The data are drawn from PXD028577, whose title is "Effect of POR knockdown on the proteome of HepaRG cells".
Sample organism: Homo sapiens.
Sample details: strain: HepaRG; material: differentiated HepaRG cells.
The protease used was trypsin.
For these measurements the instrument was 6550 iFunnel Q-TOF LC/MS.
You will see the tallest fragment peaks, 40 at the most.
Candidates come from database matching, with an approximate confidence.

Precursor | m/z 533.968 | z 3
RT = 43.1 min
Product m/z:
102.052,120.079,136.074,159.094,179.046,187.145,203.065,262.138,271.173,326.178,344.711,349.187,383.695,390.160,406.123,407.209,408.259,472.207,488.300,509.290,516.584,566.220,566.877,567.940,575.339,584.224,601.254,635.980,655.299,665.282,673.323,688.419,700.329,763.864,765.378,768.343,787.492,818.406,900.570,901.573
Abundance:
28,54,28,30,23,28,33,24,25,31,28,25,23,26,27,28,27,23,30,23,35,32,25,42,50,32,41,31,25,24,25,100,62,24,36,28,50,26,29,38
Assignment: SDQVNGVLVLSLLDK (near certain)
Calculated mass: 1598.8879 Da; Species: Homo sapiens
Ions assigned:
m/z 262.138: y(2)
m/z 488.300: y(4)
m/z 575.339: y(5)
m/z 688.419: y(6)
m/z 344.711: y(6)(2+)
m/z 787.492: y(7)
m/z 900.570: y(8)
m/z 203.065: b(2)
m/z 601.254: b(6)
m/z 700.329: b(7)
m/z 584.224: b(6)-NH3